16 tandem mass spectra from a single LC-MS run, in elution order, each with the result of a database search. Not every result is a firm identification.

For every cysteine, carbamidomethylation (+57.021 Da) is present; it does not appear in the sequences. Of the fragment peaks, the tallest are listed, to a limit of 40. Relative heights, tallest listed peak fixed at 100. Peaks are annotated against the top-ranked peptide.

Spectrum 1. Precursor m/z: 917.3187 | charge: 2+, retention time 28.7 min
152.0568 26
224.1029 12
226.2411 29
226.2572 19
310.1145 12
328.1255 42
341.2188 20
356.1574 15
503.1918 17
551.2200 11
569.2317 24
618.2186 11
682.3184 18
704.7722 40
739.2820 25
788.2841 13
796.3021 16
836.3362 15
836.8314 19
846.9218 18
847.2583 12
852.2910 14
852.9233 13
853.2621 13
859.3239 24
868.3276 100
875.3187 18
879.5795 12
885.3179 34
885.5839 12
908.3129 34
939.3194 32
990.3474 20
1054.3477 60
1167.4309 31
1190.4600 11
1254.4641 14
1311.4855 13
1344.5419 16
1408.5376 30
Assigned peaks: 356.1574 y3 +HAE; 503.1918 y4 +M[+15.9949]; 618.2186 y5 +D; 852.2910 y7 +SM[+15.9949]; 939.3194 y8 +S; 1054.3477 y9 +D; 1167.4309 y10 +I; 1254.4641 y11 +S; 1311.4855 y12 +G; 1408.5376 y13 +P; 704.7722 y13^2+; 788.2841 y7-CH4SO; 875.3187 y8-CH4SO; 990.3474 y9-CH4SO; 1190.4600 y11-CH4SO; 1344.5419 y13-CH4SO; 739.2820 y14-H3PO4^2+; 796.3021 y15-H3PO4^2+; 328.1255 b4-H3PO4; 569.2317 b7-H3PO4; 682.3184 b8-H3PO4; 868.3276 precursor-H3PO4^2+; 885.3179 precursor-CH4SO^2+; 908.3129 precursor-H2O^2+
ID: GSNS[+79.9663]PGSIDSSM[+15.9949]DM[+15.9949]HAE (95%)
Monoisotopic mass: 1832.6230 Da
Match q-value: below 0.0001

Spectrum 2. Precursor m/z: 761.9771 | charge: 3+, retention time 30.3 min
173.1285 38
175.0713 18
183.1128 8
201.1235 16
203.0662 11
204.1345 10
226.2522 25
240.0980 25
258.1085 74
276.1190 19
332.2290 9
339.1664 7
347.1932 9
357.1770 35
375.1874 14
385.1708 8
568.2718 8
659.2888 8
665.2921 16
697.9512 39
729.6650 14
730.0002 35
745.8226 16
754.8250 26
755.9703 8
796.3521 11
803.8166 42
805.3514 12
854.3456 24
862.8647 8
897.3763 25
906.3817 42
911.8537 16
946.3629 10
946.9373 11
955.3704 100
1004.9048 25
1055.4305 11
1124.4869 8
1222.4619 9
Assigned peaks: 204.1345 y2 +GK; 332.2290 y3 +K; 1222.4619 y10; 803.8166 y14^2+; 854.3456 y15^2+ +T; 911.8537 y16^2+ +D; 955.3704 y17^2+ +S; 1004.9048 y18^2+ +V; 1055.4305 y19^2+ +T; 175.0713 b2 +SS; 276.1190 b3 +T; 375.1874 b4 +V; 1124.4869 y10-H3PO4; 754.8250 y14-H3PO4^2+; 805.3514 y15-H3PO4^2+; 862.8647 y16-H3PO4^2+; 906.3817 y17-H3PO4^2+; 946.3629 y17-H2O^2+; 258.1085 b3-H2O; 357.1770 b4-H2O; 347.1932 a4; 755.9703 precursor-H2O^3+; 173.1285 int TV-CO; 183.1128 int TV-H2O; 201.1235 int TV; 203.0662 int SD; 385.1708 int PSAE
ID: SSTVSDTPSAEYEDNSS[+79.9663]DKGK (45%) / SSTVSDTPSAEYEDNS[+79.9663]SDKGK (45%)

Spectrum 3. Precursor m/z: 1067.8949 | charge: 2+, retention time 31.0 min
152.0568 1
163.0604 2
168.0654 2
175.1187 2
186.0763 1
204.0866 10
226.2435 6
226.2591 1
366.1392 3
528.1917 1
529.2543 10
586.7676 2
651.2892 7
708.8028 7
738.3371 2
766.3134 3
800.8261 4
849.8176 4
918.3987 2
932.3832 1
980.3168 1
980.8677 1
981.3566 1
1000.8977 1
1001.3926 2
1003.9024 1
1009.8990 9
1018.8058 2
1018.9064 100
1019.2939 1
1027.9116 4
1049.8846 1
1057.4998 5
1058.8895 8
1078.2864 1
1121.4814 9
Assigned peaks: 175.1187 y1 +R; 738.3371 y8; 1057.4998 y10 +YR; 529.2543 y10^2+; 586.7676 y11^2+ +D; 651.2892 y12^2+ +E; 708.8028 y13^2+ +D; 766.3134 y14^2+ +D; 849.8176 y15^2+ +S[+79.9663]; 980.8677 y17^2+ +FD; 1078.2864 b9; 800.8261 y15-H3PO4^2+; 980.3168 b9-H3PO4; 1018.9064 precursor-H3PO4^2+; 1058.8895 precursor-H2O^2+
ID: SSFDS[+79.9663]DDEDYRGSSSSASR (99%)
Monoisotopic mass: 2133.7760 Da

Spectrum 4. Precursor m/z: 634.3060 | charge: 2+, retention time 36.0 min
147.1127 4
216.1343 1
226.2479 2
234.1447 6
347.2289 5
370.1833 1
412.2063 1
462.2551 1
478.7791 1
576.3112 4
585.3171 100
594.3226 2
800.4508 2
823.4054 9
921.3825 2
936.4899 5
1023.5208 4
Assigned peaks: 147.1127 y1 +K; 234.1447 y2 +S; 347.2289 y3 +L; 462.2551 y4 +D; 800.4508 y7 +PQL; 478.7791 y8^2+ +R; 921.3825 b8; 216.1343 y2-H2O; 370.1833 b4-H3PO4; 823.4054 b8-H3PO4; 412.2063 b8-H3PO4^2+; 936.4899 b9-H3PO4; 1023.5208 b10-H3PO4; 585.3171 precursor-H3PO4^2+
ID: S[+79.9663]GSRPQLDLSK (60%) / SGS[+79.9663]RPQLDLSK (40%)

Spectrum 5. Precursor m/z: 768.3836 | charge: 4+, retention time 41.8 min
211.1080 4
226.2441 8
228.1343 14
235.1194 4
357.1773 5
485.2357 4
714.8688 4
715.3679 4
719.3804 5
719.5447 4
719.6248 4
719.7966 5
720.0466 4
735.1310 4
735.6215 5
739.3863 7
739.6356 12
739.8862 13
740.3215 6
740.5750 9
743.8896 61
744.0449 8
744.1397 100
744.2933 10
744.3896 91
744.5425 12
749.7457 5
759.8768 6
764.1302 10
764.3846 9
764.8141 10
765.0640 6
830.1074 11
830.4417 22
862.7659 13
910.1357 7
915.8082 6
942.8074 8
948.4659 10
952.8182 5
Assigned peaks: 862.7659 y23^3+; 948.4659 y25^3+ +EQ; 228.1343 b2 +VQ; 357.1773 b3 +E; 485.2357 b4 +Q; 211.1080 b2-NH3; 743.8896 precursor-H3PO4^4+; 764.1302 precursor-NH3^4+; 744.1397 precursor-H3PO4^4+ iso1; 744.3896 precursor-H3PO4^4+ iso2; 764.3846 precursor-NH3^4+ iso1
ID: VQEQPHVEQESAFSTRPS[+79.9663]PARPVSAKK (25%) / VQEQPHVEQESAFSTRPSPARPVS[+79.9663]AKK (15%) / VQEQPHVEQES[+79.9663]AFSTRPSPARPVSAKK (10%) / VQEQPHVEQESAFS[+79.9663]TRPSPARPVSAKK (5%)

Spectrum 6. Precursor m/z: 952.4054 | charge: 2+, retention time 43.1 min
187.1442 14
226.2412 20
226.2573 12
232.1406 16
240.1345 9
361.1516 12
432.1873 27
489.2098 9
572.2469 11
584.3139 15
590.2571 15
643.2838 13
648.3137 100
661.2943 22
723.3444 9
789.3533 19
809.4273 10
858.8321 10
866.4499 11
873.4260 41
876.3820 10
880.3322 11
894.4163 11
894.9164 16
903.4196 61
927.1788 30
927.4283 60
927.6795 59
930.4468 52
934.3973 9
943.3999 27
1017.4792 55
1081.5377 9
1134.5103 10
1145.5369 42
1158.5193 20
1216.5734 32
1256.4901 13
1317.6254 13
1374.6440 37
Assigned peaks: 232.1406 y2 +GR; 648.3137 y6; 873.4260 y9 +PGA; 930.4468 y10 +G; 1017.4792 y11 +S; 1145.5369 y12 +Q; 1216.5734 y13 +A; 1317.6254 y14 +T; 1374.6440 y15 +G; 723.3444 y16^2+ +A; 1256.4901 b14; 584.3139 y6-CH4SO; 809.4273 y9-CH4SO; 866.4499 y10-CH4SO; 1081.5377 y12-CH4SO; 361.1516 b4-H3PO4; 432.1873 b5-H3PO4; 489.2098 b6-H3PO4; 590.2571 b7-H3PO4; 661.2943 b8-H3PO4; 789.3533 b9-H3PO4; 876.3820 b10-H3PO4; 1158.5193 b14-H3PO4; 903.4196 precursor-H3PO4^2+; 943.3999 precursor-H2O^2+
ID: S[+79.9663]GSFAGTAQSGPGAPM[+15.9949]ATGR (55%) / SGS[+79.9663]FAGTAQSGPGAPM[+15.9949]ATGR (40%)

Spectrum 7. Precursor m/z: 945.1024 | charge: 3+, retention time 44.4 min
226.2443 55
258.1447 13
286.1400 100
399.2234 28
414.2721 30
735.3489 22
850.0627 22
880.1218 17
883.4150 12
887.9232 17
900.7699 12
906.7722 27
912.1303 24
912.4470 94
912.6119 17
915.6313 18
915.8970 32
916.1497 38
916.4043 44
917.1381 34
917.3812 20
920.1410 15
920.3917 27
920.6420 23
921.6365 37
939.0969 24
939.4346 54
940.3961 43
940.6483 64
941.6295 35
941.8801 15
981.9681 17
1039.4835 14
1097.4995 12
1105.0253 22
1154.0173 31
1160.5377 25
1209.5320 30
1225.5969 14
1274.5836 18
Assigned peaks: 414.2721 y4; 735.3489 y13^2+; 887.9232 y16^2+ +PAH; 981.9681 y18^2+ +ST; 1039.4835 y19^2+ +D; 1154.0173 y21^2+ +ND; 1274.5836 y23^2+ +LQ; 850.0627 y23^3+; 286.1400 b3 +DAV; 399.2234 b4 +L; 1105.0253 y21-H3PO4^2+; 1225.5969 y23-H3PO4^2+; 940.3961 b9-H2O; 1209.5320 b12-H2O; 258.1447 a3; 912.4470 precursor-H3PO4^3+; 939.0969 precursor-H2O^3+; 939.4346 precursor-NH3^3+
ID: DAVLQNDDSTPAHPGKS[+79.9663]PVRSS[+79.9663]PAVK (60%) / DAVLQNDDSTPAHPGKS[+79.9663]PVRS[+79.9663]SPAVK (20%) / DAVLQNDDSTPAHPGKSPVRS[+79.9663]S[+79.9663]PAVK (10%)

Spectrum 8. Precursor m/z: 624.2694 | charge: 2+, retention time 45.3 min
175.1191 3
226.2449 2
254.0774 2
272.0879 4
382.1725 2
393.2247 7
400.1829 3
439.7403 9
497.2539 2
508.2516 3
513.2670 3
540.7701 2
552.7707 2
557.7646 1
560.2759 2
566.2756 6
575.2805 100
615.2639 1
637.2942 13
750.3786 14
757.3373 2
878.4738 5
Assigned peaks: 175.1191 y1 +R; 393.2247 y3 +AF; 508.2516 y4 +D; 637.2942 y5 +E; 750.3786 y6 +I; 878.4738 y7 +K; 439.7403 y7^2+; 497.2539 y8^2+ +D; 540.7701 y9^2+ +S; 272.0879 b3-H3PO4; 400.1829 b4-H3PO4; 513.2670 b5-H3PO4; 757.3373 b7-H3PO4; 575.2805 precursor-H3PO4^2+; 615.2639 precursor-H2O^2+
ID: S[+79.9663]SDKIEDAFR (95%) / SS[+79.9663]DKIEDAFR (5%)
Monoisotopic mass: 1246.5231 Da
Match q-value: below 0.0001

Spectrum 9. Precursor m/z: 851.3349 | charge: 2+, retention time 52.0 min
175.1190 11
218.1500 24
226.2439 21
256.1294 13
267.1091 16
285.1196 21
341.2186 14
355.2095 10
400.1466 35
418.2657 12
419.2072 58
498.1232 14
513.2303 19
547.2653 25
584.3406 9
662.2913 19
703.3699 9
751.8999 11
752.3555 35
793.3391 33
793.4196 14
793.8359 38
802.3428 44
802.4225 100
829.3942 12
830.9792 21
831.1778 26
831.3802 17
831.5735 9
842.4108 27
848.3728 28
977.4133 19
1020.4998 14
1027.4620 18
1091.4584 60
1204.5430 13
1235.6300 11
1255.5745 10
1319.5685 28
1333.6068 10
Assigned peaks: 175.1190 y1 +R; 419.2072 y3 +PM[+15.9949]; 547.2653 y4 +Q; 662.2913 y5 +D; 848.3728 y6 +W; 977.4133 y7 +E; 1091.4584 y8 +N; 1204.5430 y9 +I; 1319.5685 y10 +D; 498.1232 b4; 355.2095 y3-CH4SO; 1027.4620 y8-CH4SO; 1255.5745 y10-CH4SO; 285.1196 b3-H3PO4; 400.1466 b4-H3PO4; 513.2303 b5-H3PO4; 802.3428 precursor-H3PO4^2+
ID: S[+79.9663]SQDINEWDQPM[+15.9949]R (50%) / SS[+79.9663]QDINEWDQPM[+15.9949]R (50%)

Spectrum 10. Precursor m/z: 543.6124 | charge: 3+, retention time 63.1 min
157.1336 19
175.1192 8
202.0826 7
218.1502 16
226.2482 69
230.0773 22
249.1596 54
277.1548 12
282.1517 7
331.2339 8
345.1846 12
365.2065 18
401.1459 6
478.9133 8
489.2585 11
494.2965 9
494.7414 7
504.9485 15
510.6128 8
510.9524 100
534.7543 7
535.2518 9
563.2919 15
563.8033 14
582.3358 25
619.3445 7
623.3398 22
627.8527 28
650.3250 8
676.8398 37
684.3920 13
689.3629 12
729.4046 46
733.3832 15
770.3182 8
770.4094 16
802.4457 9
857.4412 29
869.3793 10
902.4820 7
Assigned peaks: 218.1502 y2 +AK; 331.2339 y3 +L; 582.3358 y5 +NH; 729.4046 y6 +F; 365.2065 y6^2+; 676.8398 y11^2+; 733.3832 y12^2+ +L; 489.2585 y12^3+; 277.1548 b2 +YL; 563.8033 y10-H3PO4^2+; 627.8527 y11-H3PO4^2+; 684.3920 y12-H3PO4^2+; 689.3629 b6-H3PO4; 770.3182 b6-NH3; 345.1846 b6-H3PO4^2+; 802.4457 b7-H3PO4; 249.1596 a2; 510.9524 precursor-H3PO4^3+
ID: YLKNS[+79.9663]TLFNHLAK (85%) / YLKNST[+79.9663]LFNHLAK (15%)
Monoisotopic mass: 1627.8123 Da
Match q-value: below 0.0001

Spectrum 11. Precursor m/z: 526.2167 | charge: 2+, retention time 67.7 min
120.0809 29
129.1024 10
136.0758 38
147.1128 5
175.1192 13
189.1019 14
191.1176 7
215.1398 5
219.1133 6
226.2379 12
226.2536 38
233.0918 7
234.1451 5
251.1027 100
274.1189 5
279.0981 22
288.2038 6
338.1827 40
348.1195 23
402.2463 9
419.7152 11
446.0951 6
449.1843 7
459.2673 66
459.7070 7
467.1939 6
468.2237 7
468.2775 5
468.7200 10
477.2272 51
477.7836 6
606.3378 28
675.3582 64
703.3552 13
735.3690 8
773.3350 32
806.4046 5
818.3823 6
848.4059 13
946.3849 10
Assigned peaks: 175.1192 y1 +R; 288.2038 y2 +L; 402.2463 y3 +N; 459.2673 y4 +G; 606.3378 y5 +F; 773.3350 y6 +S[+79.9663]; 279.0981 b2 +DY; 446.0951 b3 +S[+79.9663]; 675.3582 y6-H3PO4; 338.1827 y6-H3PO4^2+; 419.7152 y7-H3PO4^2+; 348.1195 b3-H3PO4; 251.1027 a2; 477.2272 precursor-H3PO4^2+; 120.0809 imm(F); 136.0758 imm(Y)
ID: DYS[+79.9663]FGNLR (99%)
Monoisotopic mass: 1050.4172 Da
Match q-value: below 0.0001

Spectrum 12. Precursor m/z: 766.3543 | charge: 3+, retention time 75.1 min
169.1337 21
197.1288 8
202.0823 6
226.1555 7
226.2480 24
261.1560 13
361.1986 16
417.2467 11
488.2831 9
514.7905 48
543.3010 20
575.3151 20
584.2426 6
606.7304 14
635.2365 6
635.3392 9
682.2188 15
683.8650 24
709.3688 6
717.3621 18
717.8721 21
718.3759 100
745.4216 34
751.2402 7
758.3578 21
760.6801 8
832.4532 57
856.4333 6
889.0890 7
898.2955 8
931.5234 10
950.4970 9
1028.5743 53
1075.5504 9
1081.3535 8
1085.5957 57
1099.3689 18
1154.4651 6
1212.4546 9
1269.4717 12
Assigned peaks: 261.1560 y2 +NK; 417.2467 y4 +GV; 488.2831 y5 +A; 575.3151 y6 +S; 745.4216 y8 +GL; 832.4532 y9 +S; 931.5234 y10 +V; 1028.5743 y11 +P; 514.7905 y11^2+; 1085.5957 y12 +G; 543.3010 y12^2+; 682.2188 b6; 898.2955 b8 +SE; 1099.3689 b10 +SN; 1212.4546 b11 +L; 1269.4717 b12 +G; 584.2426 b6-H3PO4; 751.2402 b7-H2O; 1081.3535 b10-H2O; 760.6801 precursor-NH3^3+; 169.1337 int PV-CO; 197.1288 int PV; 202.0823 int SN
ID: NNTS[+79.9663]NASESNLGPVSGLSAGVNK (75%) / NNT[+79.9663]SNASESNLGPVSGLSAGVNK (25%)

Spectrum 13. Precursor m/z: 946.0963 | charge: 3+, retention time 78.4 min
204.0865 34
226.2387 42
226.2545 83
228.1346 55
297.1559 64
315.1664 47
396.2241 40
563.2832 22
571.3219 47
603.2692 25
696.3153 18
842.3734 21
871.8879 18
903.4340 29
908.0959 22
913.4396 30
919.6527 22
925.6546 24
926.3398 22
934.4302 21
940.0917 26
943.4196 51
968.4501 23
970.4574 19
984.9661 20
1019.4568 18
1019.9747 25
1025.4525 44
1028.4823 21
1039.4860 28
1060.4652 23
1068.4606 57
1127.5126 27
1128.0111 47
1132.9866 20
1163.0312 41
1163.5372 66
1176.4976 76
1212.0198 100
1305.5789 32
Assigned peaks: 571.3219 y5; 943.4196 y18^2+; 1068.4606 y20^2+ +SY; 1132.9866 y21^2+ +E; 1176.4976 y22^2+ +S; 1212.0198 y23^2+ +A; 228.1346 b2 +LN; 315.1664 b3 +S; 696.3153 y12-H2O^2+; 1127.5126 y22-H3PO4^2+; 1163.0312 y23-H3PO4^2+; 297.1559 b3-H2O; 396.2241 b4-H2O; 913.4396 precursor-H3PO4^3+; 940.0917 precursor-H2O^3+; 1128.0111 y22-H3PO4^2+ iso1; 1163.5372 y23-H3PO4^2+ iso1
ID: LNSVASESYGSFGAGYQVSHGS[+79.9663]PEAVR (35%) / LNSVASESYGSFGAGYQVS[+79.9663]HGSPEAVR (35%) / LNSVASES[+79.9663]YGSFGAGYQVSHGSPEAVR (10%)

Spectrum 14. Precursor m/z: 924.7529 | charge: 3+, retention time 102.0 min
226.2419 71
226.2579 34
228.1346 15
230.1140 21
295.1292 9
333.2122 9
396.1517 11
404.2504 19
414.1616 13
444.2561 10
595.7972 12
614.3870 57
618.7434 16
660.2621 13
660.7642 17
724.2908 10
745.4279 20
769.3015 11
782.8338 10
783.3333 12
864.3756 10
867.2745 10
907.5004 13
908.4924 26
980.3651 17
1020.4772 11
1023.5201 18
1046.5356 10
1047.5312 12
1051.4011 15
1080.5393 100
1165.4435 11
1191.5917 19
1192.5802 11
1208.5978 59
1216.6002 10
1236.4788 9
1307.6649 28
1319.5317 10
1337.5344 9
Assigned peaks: 333.2122 y3 +SVK; 404.2504 y4 +A; 614.3870 y6 +PI; 745.4279 y7 +M; 908.4924 y8 +Y; 1023.5201 y9 +D; 1080.5393 y10 +G; 1208.5978 y11 +Q; 1307.6649 y12 +V; 867.2745 b8; 980.3651 b9 +L; 1051.4011 b10 +A; 1165.4435 b11 +N; 1236.4788 b12 +A; 1337.5344 b13 +T; 595.7972 y11-H2O^2+; 414.1616 b5-H3PO4; 769.3015 b8-H3PO4; 228.1346 int QV; 230.1140 int TQ
ID: AGDST[+79.9663]PEELANATQVQGDYMPIASVK (60%) / AGDS[+79.9663]TPEELANATQVQGDYMPIASVK (40%)

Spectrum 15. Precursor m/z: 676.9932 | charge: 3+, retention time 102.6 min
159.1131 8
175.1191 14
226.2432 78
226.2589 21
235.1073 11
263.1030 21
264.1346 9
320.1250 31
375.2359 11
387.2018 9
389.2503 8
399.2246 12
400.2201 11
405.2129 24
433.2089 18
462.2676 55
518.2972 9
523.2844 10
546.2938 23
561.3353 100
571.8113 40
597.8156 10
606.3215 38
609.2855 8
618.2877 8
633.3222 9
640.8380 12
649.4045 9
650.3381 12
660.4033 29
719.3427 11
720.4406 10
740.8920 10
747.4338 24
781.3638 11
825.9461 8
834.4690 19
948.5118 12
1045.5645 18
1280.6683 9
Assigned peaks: 175.1191 y1 +R; 375.2359 y3 +SL; 462.2676 y4 +S; 561.3353 y5 +V; 660.4033 y6 +V; 747.4338 y7 +S; 834.4690 y8 +S; 948.5118 y9 +N; 1045.5645 y10 +P; 523.2844 y10^2+; 571.8113 y11^2+ +P; 263.1030 b2 +FD; 320.1250 b3 +G; 433.2089 b4 +L; 546.2938 b5 +L; 633.3222 b6 +S; 606.3215 y12-H3PO4^2+; 235.1073 a2; 405.2129 a4; 518.2972 a5; 399.2246 int DGLL
ID: FDGLLSSS[+79.9663]PPNSSVVSSLR (95%) / FDGLLSS[+79.9663]SPPNSSVVSSLR (5%)
Monoisotopic mass: 2027.9565 Da

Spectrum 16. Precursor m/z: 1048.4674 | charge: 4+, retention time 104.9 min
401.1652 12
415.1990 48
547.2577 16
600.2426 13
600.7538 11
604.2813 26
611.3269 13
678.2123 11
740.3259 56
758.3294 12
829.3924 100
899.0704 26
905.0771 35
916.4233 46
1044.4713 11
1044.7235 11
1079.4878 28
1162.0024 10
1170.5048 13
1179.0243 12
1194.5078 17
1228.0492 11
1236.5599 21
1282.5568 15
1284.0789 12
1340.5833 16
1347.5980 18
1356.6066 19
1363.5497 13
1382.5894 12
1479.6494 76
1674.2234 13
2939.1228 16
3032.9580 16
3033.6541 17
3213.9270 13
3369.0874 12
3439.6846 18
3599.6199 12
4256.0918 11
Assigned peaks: 547.2577 y6; 604.2813 y7 +G; 829.3924 y9 +PQ; 415.1990 y9^2+; 916.4233 y10 +S; 1079.4878 y11 +Y; 1194.5078 y12 +D; 1382.5894 y14 +TS; 1479.6494 y15 +P; 740.3259 y15^2+; 1179.0243 b20^2+; 1356.6066 b23^2+ +LNQ; 600.2426 b10-H2O^2+; 1170.5048 b20-NH3^2+; 1347.5980 b23-H2O^2+; 401.1652 int PTSD
ID: QRSS[+79.9663]PADFFTYLASDKNNFSLNQPTSDYSPQGGSNGGR (40%) / QRS[+79.9663]SPADFFTYLASDKNNFSLNQPTSDYSPQGGSNGGR (10%)

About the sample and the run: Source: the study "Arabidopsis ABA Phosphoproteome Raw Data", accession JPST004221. Source organism: Arabidopsis thaliana. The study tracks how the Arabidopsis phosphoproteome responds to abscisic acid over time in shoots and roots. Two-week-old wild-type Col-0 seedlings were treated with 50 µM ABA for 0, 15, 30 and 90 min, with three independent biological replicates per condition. Conditions of this sample: strain: Col-0; genotype: wild type; material: shoot; treatment: abscisic acid (ABA); dose: 50 µM; time: 90 min; extract: phosphopeptide enrichment (HAMMOC). Proteins were digested with trypsin. Peptides were fragmented with HCD and the spectra were recorded on Q Exactive.